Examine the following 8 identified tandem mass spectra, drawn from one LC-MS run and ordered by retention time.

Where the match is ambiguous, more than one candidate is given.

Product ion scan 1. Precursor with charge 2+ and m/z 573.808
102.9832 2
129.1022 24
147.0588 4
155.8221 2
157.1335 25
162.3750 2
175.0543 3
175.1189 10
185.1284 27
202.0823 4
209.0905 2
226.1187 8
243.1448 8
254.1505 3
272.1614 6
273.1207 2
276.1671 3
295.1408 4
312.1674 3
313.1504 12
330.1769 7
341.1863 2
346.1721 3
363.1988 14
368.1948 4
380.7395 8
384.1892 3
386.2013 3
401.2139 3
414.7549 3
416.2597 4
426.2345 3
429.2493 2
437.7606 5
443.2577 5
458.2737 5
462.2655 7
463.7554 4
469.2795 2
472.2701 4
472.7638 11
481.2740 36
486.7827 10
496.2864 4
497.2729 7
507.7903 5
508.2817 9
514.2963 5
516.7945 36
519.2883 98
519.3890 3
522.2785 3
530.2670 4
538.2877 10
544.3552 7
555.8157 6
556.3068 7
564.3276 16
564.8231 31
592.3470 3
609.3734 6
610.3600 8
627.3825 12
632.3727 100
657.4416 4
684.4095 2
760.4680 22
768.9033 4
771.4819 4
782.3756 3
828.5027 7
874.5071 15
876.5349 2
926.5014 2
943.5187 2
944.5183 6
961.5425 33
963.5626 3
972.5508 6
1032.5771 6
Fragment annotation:
175.1189: y1
416.2597: y3
544.3552: y4
657.4416: y5
771.4819: y6
828.5027: y7
414.7549: y7++
458.2737: y8++
972.5508: y9
486.7827: y9++
538.2877: y10++
175.0543: b2
147.0588: a2
Putative IDs:
* ACGSGNLKQLR	90%
Molecular formula: C46H83N17O15S
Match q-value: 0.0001
Species: Akkermansia muciniphila
Measured neutral mass: 1145.601 Da
Likely interfering peptide: LASNKLGVSTR (2+), giving b2 185.1284, b3 272.1614, y2 276.1671, y3 363.1988, b4 386.2013, y4 462.2655, b5 514.2963, y5 519.2883, b6 627.3825, y6 632.3727, y7 760.4680, y8 874.5071, y9 961.5425, y10 1032.5771

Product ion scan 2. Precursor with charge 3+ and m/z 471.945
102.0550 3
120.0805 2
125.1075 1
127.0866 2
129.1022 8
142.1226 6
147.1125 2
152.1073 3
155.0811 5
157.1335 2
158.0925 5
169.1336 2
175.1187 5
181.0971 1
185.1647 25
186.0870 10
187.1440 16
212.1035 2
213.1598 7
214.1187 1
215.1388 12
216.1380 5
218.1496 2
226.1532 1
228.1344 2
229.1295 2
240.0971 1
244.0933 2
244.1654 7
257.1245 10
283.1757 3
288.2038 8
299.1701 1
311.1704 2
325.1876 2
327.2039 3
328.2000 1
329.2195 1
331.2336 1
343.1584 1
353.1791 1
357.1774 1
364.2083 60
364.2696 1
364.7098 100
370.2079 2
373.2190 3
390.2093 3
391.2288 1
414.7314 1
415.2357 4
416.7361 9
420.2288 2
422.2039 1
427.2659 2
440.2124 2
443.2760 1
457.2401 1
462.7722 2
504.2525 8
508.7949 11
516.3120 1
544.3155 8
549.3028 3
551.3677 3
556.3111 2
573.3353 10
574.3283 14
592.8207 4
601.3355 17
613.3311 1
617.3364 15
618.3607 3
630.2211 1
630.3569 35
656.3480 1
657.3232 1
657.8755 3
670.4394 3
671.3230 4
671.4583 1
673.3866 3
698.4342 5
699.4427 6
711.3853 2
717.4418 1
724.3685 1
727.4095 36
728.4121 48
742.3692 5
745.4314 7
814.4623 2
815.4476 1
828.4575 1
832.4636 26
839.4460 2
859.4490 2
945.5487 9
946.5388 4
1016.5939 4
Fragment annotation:
175.1187: y1
390.2093: y4
504.2525: y5
617.3364: y6
745.4314: y7
373.2190: y7++
832.4636: y8
416.7361: y8++
945.5487: y9
1016.5939: y10
508.7949: y10++
544.3155: y11++
601.3355: y12++
657.8755: y13++
213.1598: b2
327.2039: b3
158.0925: y1-NH3
728.4121: y7-NH3
364.7098: y7-NH3++
592.8207: y12-NH3++
185.1647: a2
186.0870: internal-NA
228.1344: internal-IN
257.1245: internal-NAA
299.1701: internal-INA
329.2195: internal-ISK
370.2079: internal-INAA
Putative IDs:
* VINAAISKLNSAGR	99%
Molecular formula: C60H108N20O19
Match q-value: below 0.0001
Species: Akkermansia muciniphila
Measured neutral mass: 1412.813 Da
Likely interfering peptide: KQAVEDAVNEIAK (3+), giving y1 147.1125, y2 218.1496, b3 328.2000, y3 331.2336, b4 427.2659, b5 556.3111, y6 673.3866, b7 742.3692, y8 859.4490

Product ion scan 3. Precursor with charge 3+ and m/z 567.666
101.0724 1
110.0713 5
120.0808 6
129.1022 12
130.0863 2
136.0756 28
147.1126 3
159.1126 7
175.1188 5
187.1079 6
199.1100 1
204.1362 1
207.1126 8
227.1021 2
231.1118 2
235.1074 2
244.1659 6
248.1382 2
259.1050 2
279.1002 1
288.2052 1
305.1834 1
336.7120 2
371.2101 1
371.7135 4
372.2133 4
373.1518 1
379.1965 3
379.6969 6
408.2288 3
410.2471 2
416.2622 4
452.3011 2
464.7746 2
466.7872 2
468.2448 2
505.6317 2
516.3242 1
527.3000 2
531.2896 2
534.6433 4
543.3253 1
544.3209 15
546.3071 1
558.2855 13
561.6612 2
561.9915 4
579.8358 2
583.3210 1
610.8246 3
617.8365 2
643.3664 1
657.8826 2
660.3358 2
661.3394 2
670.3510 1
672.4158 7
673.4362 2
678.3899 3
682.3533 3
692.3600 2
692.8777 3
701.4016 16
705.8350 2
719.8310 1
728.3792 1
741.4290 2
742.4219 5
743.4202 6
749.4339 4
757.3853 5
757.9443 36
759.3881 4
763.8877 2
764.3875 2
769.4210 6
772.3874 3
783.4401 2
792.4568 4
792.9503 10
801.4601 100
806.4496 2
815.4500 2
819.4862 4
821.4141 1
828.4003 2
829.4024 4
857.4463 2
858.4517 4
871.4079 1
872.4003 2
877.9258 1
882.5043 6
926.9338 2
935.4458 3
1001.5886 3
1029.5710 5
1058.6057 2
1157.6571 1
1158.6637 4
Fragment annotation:
175.1188: y1
288.2052: y2
416.2622: y3
544.3209: y4
672.4158: y5
336.7120: y5++
819.4862: y6
410.2471: y6++
466.7872: y7++
1158.6637: y9
579.8358: y9++
657.8826: y10++
701.4016: y11++
757.9443: y12++
505.6317: y12+++
801.4601: y13++
534.6433: y13+++
187.1079: b2
543.3253: b5
769.4210: b7
882.5043: b8
1029.5710: b9
643.3664: b11++
749.4339: y12-NH3++
792.4568: y13-H2O++
792.9503: y13-NH3++
159.1126: a2
741.4290: a7
561.6612: parent-H2O+++
561.9915: parent-NH3+++
199.1100: internal-PE-CO
227.1021: internal-PE
101.0724: Imm-Q
120.0808: Imm-F
Putative IDs:
* VSLSRPELFKQQLR	99%
Molecular formula: C76H129N23O21
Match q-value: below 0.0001
Species: Akkermansia muciniphila
Measured neutral mass: 1699.976 Da
Likely interfering peptide: RVPVPEHIYEYAVK (3+), giving y1 147.1126, b4 452.3011, b6 678.3899, y6 772.3874, b7 815.4500

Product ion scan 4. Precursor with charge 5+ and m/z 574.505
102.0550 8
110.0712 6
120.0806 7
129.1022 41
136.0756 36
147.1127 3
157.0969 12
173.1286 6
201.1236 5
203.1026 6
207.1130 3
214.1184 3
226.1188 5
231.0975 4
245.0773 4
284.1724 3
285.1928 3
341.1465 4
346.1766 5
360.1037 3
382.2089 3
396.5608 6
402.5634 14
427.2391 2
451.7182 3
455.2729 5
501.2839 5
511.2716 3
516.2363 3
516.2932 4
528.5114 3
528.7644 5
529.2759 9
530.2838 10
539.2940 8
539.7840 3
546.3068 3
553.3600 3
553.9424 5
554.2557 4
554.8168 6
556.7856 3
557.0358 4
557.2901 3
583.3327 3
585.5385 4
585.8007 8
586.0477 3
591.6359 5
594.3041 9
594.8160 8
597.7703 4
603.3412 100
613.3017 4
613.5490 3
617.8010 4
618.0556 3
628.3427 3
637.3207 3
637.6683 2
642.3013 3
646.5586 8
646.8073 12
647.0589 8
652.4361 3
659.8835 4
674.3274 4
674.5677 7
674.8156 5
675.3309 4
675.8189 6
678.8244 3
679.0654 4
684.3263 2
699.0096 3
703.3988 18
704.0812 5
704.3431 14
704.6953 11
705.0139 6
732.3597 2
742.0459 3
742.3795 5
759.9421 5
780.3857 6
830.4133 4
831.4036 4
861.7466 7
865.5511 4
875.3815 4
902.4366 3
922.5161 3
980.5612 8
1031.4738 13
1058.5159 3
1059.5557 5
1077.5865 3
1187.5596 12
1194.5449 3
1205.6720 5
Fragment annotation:
147.1127: y1
284.1724: y2
553.3600: y4
980.5612: y8
554.8168: y9++
1205.6720: y10
603.3412: y10++
402.5634: y10+++
659.8835: y11++
703.3988: y12++
759.9421: y13++
157.0969: b2
214.1184: b3
583.3327: b6
1058.5159: b11
1187.5596: b12
675.8189: b13++
732.3597: b14++
546.3068: y9-NH3++
129.1022: a2
173.1286: internal-LS-CO
201.1236: internal-LS
226.1188: internal-PQ
341.1465: internal-PQD
427.2391: internal-GVNR
554.2557: internal-PQDNV
102.0550: Imm-E
110.0712: Imm-H
120.0806: Imm-F
136.0756: Imm-Y
Putative IDs:
* GVGVNRPGCFAEYLSIPQDNVVRIHK	99%
Molecular formula: C127H202N38O36S
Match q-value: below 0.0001
Species: Akkermansia muciniphila
Measured neutral mass: 2867.489 Da

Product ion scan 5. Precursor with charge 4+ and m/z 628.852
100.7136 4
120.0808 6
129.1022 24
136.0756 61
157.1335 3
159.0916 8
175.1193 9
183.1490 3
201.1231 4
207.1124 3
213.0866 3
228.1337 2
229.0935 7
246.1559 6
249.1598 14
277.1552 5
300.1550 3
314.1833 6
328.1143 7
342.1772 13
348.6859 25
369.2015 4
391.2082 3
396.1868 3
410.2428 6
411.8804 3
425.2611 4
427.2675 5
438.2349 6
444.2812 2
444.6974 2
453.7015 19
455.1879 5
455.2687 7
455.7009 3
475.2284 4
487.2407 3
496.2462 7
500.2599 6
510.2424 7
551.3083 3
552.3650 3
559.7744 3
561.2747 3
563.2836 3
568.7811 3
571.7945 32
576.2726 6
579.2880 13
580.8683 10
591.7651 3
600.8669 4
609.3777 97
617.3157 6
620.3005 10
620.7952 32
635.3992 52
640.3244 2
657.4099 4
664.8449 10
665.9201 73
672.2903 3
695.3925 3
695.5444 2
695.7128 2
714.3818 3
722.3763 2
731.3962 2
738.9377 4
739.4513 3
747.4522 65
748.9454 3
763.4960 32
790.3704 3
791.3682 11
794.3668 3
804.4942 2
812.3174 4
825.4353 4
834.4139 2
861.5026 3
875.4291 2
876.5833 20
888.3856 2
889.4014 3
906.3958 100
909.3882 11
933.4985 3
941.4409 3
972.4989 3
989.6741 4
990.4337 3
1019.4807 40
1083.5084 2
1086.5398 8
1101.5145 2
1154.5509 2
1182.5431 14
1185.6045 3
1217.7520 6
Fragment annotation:
175.1193: y1
425.2611: y3
635.3992: y5
763.4960: y6
876.5833: y7
989.6741: y8
552.3650: y9++
580.8683: y10++
1217.7520: y11
609.3777: y11++
665.9201: y12++
444.2812: y12+++
747.4522: y13++
861.5026: y15++
391.2082: b3
579.2880: b5
791.3682: b7
396.1868: b7++
906.3958: b8
453.7015: b8++
1019.4807: b9
510.2424: b9++
1182.5431: b10
600.8669: y11-NH3++
657.4099: y12-NH3++
738.9377: y13-NH3++
475.2284: b4-NH3
561.2747: b5-H2O
888.3856: b8-H2O
444.6974: b8-H2O++
207.1124: a2
1154.5509: a10
213.0866: internal-PD
228.1337: internal-NL
229.0935: internal-GGN
249.1598: internal-IY-CO
277.1552: internal-IY
328.1143: internal-PDD
342.1772: internal-LGGN
120.0808: Imm-F
136.0756: Imm-Y
Putative IDs:
* SFRTSPDDIYLGGNLIKPLHLR	90%
Molecular formula: C114H182N32O32
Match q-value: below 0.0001
Species: Akkermansia muciniphila
Measured neutral mass: 2511.379 Da

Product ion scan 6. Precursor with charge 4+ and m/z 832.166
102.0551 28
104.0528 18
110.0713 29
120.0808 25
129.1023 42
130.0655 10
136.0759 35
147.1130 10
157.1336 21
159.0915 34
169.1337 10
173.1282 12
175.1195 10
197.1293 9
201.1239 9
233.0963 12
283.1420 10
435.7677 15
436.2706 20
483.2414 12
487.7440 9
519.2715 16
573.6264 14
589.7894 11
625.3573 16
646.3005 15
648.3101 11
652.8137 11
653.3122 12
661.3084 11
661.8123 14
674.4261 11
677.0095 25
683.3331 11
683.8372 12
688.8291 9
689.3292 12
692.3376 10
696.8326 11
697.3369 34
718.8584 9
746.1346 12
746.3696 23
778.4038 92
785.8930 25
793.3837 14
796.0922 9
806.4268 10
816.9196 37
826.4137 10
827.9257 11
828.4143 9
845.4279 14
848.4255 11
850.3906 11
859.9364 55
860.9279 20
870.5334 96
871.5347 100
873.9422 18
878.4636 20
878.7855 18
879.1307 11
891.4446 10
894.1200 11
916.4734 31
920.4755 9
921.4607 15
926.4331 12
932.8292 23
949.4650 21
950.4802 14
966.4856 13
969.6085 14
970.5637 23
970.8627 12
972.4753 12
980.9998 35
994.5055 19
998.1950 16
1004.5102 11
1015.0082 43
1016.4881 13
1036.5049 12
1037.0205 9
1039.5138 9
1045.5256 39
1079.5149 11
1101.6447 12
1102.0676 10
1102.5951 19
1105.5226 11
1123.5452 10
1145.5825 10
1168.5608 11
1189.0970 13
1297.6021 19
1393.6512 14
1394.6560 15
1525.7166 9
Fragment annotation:
175.1195: y1
689.3292: y6
487.7440: y8++
778.4038: y13++
519.2715: y13+++
859.9364: y14++
573.6264: y14+++
916.4734: y15++
980.9998: y16++
1045.5256: y17++
697.3369: y17+++
1102.0676: y18++
1145.5825: y19++
1189.0970: y20++
894.1200: y23+++
233.0963: b2
483.2414: b4
646.3005: b5
793.3837: b6
850.3906: b7
949.4650: b8
1036.5049: b9
1123.5452: b10
683.3331: b12++
972.4753: y16-NH3++
1037.0205: y17-NH3++
1105.5226: b10-H2O
102.0551: Imm-E
104.0528: Imm-M
110.0713: Imm-H
120.0808: Imm-F
136.0759: Imm-Y
159.0915: Imm-W
683.8372: b12++ 13C
Putative IDs:
* TMLHYFGVSSLEEIYPKLQDREGPSWSR	99%
Molecular formula: C150H225N39O45S
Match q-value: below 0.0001
Species: Akkermansia muciniphila
Measured neutral mass: 3324.635 Da
Likely interfering peptide: SGGDEGRPVALEEPGQNPVSAAFRQVAEQCAR (4+), giving b10 926.4331, b11 1039.5138, b12 1168.5608, b13 1297.6021, b14 1394.6560

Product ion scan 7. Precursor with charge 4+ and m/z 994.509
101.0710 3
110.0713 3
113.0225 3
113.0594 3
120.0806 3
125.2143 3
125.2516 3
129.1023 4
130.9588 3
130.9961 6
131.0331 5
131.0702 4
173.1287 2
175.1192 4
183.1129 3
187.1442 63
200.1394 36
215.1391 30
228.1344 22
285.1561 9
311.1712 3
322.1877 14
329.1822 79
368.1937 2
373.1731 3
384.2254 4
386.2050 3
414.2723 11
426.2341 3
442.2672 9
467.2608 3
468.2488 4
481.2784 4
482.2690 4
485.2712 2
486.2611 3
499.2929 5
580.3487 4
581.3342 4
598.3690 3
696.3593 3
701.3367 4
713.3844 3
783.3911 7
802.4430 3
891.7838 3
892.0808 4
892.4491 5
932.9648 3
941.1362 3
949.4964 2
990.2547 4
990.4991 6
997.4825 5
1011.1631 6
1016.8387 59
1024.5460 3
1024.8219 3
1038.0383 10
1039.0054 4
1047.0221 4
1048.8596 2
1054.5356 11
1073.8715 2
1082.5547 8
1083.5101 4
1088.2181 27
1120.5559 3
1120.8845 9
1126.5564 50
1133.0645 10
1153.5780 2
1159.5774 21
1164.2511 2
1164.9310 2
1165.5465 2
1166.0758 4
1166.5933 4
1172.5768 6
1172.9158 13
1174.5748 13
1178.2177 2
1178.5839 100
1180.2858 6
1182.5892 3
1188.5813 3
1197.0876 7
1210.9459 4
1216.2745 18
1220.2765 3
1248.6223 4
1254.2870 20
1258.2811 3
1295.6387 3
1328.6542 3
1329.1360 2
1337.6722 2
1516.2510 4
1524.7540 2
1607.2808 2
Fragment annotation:
175.1192: y1
322.1877: y2
1038.0383: y17++
1174.5748: y20++
783.3911: y20+++
891.7838: y23+++
1524.7540: y26++
1016.8387: y26+++
1054.5356: y27+++
1088.2181: y28+++
1159.5774: y30+++
1178.5839: y31+++
1216.2745: y32+++
1254.2870: y33+++
215.1391: b2
329.1822: b3
442.2672: b4
499.2929: b5
713.3844: b7
1126.5564: b31+++
1166.0758: y20-NH3++
1328.6542: y23-NH3++
1516.2510: y26-NH3++
311.1712: b3-H2O
481.2784: b5-H2O
482.2690: b5-NH3
580.3487: b6-H2O
581.3342: b6-NH3
696.3593: b7-NH3
187.1442: a2
414.2723: a4
990.2547: parent-NH3++++
200.1394: internal-IN-CO
228.1344: internal-IN
285.1561: internal-NIG
373.1731: internal-GVDT
384.2254: internal-NIGV
701.3367: internal-PMFPLD
120.0806: Imm-F
990.4991: parent-NH3++++ 13C
Putative IDs:
* TINIGVDTLPMFPLDASDRNRTSPFAFTGNKFEFR	90%
Molecular formula: C179H272N48O53S
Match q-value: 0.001
Species: Akkermansia muciniphila
Measured neutral mass: 3974.007 Da

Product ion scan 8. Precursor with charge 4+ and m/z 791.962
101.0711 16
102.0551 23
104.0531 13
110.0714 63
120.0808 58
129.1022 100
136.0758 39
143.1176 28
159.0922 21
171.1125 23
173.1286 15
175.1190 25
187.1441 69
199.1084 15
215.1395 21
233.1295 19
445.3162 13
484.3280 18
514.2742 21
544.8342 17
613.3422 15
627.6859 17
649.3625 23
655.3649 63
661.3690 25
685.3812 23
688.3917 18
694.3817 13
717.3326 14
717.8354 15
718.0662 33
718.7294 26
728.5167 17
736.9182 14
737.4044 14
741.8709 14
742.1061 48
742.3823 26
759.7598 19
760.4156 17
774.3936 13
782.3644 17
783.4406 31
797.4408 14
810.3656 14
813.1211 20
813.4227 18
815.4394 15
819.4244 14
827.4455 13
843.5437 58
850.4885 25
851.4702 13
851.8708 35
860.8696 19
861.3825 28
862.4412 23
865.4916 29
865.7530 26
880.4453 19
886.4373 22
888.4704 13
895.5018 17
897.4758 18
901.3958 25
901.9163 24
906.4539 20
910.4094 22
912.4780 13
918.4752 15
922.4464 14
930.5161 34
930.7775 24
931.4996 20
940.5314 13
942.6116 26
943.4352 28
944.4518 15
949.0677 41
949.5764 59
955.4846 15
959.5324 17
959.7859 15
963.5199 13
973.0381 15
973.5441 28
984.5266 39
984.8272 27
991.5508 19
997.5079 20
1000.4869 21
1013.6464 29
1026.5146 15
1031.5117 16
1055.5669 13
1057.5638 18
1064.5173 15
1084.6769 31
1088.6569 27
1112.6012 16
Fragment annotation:
445.3162: y4
728.5167: y7
843.5437: y8
942.6116: y9
1013.6464: y10
1084.6769: y11
973.0381: y19++
171.1125: b2
895.5018: b10
736.9182: b15++
627.6859: b19+++
991.5508: b20++
661.3690: b20+++
694.3817: b21+++
718.0662: b22+++
813.1211: b25+++
129.1022: y1-H2O
143.1176: a2
110.0714: Imm-H
973.5441: y19++ 13C
Putative IDs:
* AVNGAKPGSIILVHDIHASTVAAVDAIVKGLK	90%
Molecular formula: C142H242N40O41
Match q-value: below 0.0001
Species: Akkermansia muciniphila
Measured neutral mass: 3163.819 Da

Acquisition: Sample organism: Akkermansia muciniphila ATCC BAA-835. Sample conditions: strain: MucT (ATCC BAA-835); material: cells; medium: basal medium; treatment: vehicle control; time: 21 h. Digestion: trypsin. MS2 spectra: HCD, acquired on Orbitrap Exploris 480.